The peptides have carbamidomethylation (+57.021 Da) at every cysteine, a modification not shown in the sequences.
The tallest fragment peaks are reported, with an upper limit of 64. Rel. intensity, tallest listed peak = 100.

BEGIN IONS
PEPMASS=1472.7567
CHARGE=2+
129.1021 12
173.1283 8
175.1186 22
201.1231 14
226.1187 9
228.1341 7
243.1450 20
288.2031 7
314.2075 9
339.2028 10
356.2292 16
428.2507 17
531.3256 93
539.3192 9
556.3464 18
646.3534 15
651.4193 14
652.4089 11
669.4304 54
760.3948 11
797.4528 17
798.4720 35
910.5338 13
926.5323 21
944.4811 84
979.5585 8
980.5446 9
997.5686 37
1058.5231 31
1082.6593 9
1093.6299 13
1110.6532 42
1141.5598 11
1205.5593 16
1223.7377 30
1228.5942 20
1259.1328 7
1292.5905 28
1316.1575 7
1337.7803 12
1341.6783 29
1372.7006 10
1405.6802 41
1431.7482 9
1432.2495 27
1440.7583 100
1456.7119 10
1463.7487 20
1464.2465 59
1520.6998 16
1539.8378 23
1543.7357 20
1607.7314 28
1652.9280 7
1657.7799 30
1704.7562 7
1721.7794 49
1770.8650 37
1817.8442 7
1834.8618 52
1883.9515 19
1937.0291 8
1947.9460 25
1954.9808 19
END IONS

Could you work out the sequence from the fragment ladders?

The precursor, m/z 1472.7567 with charge state 2+, has neutral mass 2943.499 Da.

y ions in order from the C-terminus, measured from water plus a proton (19.018):
y1 175.1186: +156.1008 = R
y2 288.2031: +113.0845 = L/I
y? 531.3256: +243.1225 = a gap that may be D + K, or R + S (this step gives no order)
y? 646.3534: +115.0278 = D
y? 760.3948: +114.0414 = N
y? 944.4811: +184.0863 = a gap that may be P + S (this step gives no order)
y? 1058.5231: +114.0420 = N
y? 1205.5593: +147.0362 = M(+15.99)
y? 1292.5905: +87.0312 = S
y? 1405.6802: +113.0897 = L/I
y? 1520.6998: +115.0196 = D
y? 1607.7314: +87.0316 = S
y? 1721.7794: +114.0480 = N
y? 1834.8618: +113.0824 = L/I
y? 1947.9460: +113.0842 = L/I
From the end of the y ladder to the whole peptide (MH+): 996.56 = a stretch of undetermined residues

For the b series, read from the N-terminus and start from a proton (1.007):
b2 201.1231: +200.1158 = a gap that may be L/I + S, or T + V (this step gives no order)
b3 314.2075: +113.0844 = L/I
b4 428.2507: +114.0432 = N
b5 556.3464: +128.0957 = K
b6 669.4304: +113.0840 = L/I
b7 798.4720: +129.0416 = E
b8 926.5323: +128.0603 = Q
b9 997.5686: +71.0363 = A
b10 1110.6532: +113.0846 = L/I
b11 1223.7377: +113.0845 = L/I
b12 1337.7803: +114.0426 = N
b14 1539.8378: +202.0575 = a gap that may be D + S (this step gives no order)
b15 1652.9280: +113.0902 = L/I

Reading, N- to C-terminus: <200.1158>LNKLEQALLNSDLSM[+15.9949]N<184.0863>ND<243.1225>LR (unresolved stretches are given as masses). Leu and Ile weigh the same, so both are written L.

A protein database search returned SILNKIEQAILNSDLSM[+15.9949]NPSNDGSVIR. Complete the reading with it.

The gap of 200.1158 is SI, calculated 200.116.
The gap of 184.0863 is PS, calculated 184.085.
The gap of 243.1225 is GSV, calculated 243.122.
Peptide mass: 2943.497 Da (calculated).

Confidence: 99%
Peaks accounted for: 173.1283 -> a2 | 175.1186 -> y1 | 201.1231 -> b2 | 228.1341 -> internal LN | 243.1450 -> internal NK | 288.2031 -> y2 | 314.2075 -> b3 | 356.2292 -> internal LNK | 428.2507 -> b4 | 531.3256 -> y5 | 539.3192 -> b5-NH3 | 556.3464 -> b5 | 646.3534 -> y6 | 651.4193 -> b6-H2O | 652.4089 -> b6-NH3 | 669.4304 -> b6 | 760.3948 -> y7 | 798.4720 -> b7 | 926.5323 -> b8 | 944.4811 -> y9 | 979.5585 -> b9-H2O | 980.5446 -> b9-NH3 | 997.5686 -> b9 | 1058.5231 -> y10 | 1082.6593 -> a10 | 1093.6299 -> b10-NH3 | 1110.6532 -> b10 | 1141.5598 -> y11-CH4SO | 1205.5593 -> y11 | 1223.7377 -> b11 | 1228.5942 -> y12-CH4SO | 1259.1328 -> y23 2+ | 1292.5905 -> y12 | 1316.1575 -> y24 2+ | 1337.7803 -> b12 | 1341.6783 -> y13-CH4SO | 1372.7006 -> y25 2+ | 1405.6802 -> y13 | 1440.7583 -> parent-CH4SO 2+ | 1456.7119 -> y14-CH4SO | 1463.7487 -> parent-H2O 2+ | 1464.2465 -> parent-NH3 2+ | 1520.6998 -> y14 | 1539.8378 -> b14 | 1543.7357 -> y15-CH4SO | 1607.7314 -> y15 | 1652.9280 -> b15 | 1657.7799 -> y16-CH4SO | 1704.7562 -> y16-NH3 | 1721.7794 -> y16 | 1770.8650 -> y17-CH4SO | 1817.8442 -> y17-NH3 | 1834.8618 -> y17 | 1883.9515 -> y18-CH4SO | 1937.0291 -> b18-CH4SO | 1947.9460 -> y18 | 1954.9808 -> y19-CH4SO